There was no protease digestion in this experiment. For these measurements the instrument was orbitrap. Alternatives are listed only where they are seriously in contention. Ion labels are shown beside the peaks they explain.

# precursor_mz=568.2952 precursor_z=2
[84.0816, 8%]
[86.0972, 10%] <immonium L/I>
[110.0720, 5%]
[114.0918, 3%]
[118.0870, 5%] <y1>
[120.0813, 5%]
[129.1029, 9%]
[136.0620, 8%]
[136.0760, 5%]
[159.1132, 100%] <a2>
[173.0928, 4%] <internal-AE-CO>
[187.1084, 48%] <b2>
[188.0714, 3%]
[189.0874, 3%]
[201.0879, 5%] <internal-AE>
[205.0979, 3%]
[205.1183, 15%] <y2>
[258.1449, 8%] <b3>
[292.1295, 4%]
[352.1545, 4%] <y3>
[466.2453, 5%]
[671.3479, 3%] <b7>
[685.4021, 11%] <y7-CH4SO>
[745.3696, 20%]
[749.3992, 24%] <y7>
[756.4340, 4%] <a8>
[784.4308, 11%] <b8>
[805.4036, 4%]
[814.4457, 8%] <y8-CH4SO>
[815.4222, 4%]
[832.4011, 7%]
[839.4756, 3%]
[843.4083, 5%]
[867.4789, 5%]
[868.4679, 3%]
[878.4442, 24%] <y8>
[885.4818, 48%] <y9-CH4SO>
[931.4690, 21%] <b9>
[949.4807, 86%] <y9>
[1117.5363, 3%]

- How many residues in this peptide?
  The peptide is 11 residues long.

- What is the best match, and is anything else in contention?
  SVAEGRALM(ox)SV
Certainty: 0.99
Alternatives: nothing close

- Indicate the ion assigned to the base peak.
  The peak at m/z 159.1132 comes from a2, that is, the first 2 residues (SV), charge 1+, minus CO.

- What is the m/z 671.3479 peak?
  Ion b7 is the peak at m/z 671.3479: the first 7 residues (SVAEGRA), charge 1+.

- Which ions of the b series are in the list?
  b2, b3, b7, b8 and b9.